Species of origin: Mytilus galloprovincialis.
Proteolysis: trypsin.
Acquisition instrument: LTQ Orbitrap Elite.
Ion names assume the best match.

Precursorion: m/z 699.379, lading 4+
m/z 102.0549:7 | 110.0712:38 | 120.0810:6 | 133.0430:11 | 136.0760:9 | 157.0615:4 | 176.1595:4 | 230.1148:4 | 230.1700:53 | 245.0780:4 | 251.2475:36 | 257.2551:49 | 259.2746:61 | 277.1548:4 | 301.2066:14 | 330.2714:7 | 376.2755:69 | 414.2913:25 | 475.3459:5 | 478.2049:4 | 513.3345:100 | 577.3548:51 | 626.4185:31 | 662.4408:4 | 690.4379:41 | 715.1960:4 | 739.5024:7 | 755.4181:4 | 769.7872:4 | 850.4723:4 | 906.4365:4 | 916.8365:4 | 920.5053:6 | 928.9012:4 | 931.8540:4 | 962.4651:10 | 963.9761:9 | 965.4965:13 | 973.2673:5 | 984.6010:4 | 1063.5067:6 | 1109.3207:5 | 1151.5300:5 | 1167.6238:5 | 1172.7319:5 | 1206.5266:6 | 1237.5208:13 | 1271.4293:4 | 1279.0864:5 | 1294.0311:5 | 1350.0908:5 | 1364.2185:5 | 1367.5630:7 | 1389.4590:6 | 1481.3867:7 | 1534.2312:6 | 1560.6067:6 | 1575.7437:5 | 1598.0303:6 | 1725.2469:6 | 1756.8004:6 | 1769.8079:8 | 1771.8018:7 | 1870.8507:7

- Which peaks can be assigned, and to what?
  376.2755 y1
513.3345 y2
626.4185 y3
739.5024 y4
301.2066 b1
414.2913 b2
577.3548 b3
690.4379 b4
850.4723 b5
965.4965 b6
963.9761 b13++
662.4408 a4
245.0780 int DE
277.1548 int LY
102.0549 imm. E
110.0712 imm. H
133.0430 imm. C(cam)
136.0760 imm. Y
230.1700 cleaved tag

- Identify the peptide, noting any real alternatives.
  * [TMT6plex]-ALYIC[Carbamidomethyl]DGSK[TMT6plex]EESDEIIHK[TMT6plex] (confidence 0.99)

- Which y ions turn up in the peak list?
  y1, y2, y3 and y4.

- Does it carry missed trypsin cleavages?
  1, namely after K9.